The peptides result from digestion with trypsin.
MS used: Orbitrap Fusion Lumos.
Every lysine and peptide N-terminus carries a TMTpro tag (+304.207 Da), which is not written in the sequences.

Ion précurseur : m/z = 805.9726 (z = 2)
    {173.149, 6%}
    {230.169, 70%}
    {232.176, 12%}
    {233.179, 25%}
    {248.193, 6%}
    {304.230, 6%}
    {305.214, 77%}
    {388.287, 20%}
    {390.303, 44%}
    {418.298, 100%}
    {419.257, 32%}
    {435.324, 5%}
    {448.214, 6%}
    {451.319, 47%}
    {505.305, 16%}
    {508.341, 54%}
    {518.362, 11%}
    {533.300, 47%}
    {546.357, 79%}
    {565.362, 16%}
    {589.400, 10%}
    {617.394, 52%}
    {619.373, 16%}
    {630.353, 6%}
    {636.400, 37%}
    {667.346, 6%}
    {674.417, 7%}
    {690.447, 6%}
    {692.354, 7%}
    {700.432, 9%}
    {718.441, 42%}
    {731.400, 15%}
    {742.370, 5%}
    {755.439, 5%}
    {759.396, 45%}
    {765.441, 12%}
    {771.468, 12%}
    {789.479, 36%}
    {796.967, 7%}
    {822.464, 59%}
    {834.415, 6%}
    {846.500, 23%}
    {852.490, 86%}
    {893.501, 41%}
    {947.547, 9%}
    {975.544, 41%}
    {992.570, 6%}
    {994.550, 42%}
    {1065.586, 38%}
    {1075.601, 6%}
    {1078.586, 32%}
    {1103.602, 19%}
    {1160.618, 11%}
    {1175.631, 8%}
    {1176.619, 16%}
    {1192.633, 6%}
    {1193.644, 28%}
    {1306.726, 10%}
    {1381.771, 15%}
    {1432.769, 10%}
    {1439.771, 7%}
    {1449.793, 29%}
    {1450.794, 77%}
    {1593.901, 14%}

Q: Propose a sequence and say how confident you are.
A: LQATAGEQGK (0.99)

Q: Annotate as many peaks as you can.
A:
305.214  tag ion
390.303  a_1
418.298  b_1
451.319  y_1
508.341  y_2
518.362  a_2
533.300  y_8^2
546.357  b_2
589.400  a_3
617.394  b_3
619.373  y_3-NH3
636.400  y_3
690.447  a_4
700.432  b_4-H2O
718.441  b_4
765.441  y_4
771.468  b_5-H2O
789.479  b_5
796.967  precursor-H2O^2
822.464  y_5
846.500  b_6
893.501  y_6
947.547  a_7
975.544  b_7
994.550  y_7
1065.586  y_8
1075.601  a_8
1103.602  b_8
1160.618  b_9
1175.631  y_9-H2O
1176.619  y_9-NH3
1193.644  y_9

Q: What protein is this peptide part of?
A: Signal transducer and transcription activator 6 (Stat6, P52633), residues 64 to 73.

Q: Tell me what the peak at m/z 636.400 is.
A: m/z 636.400 is due to y_3, that is, the last 3 residues (QGK), charge 1+.

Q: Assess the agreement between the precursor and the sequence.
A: Referenced to the computed m/z of 805.9715, the error is +1.4 ppm.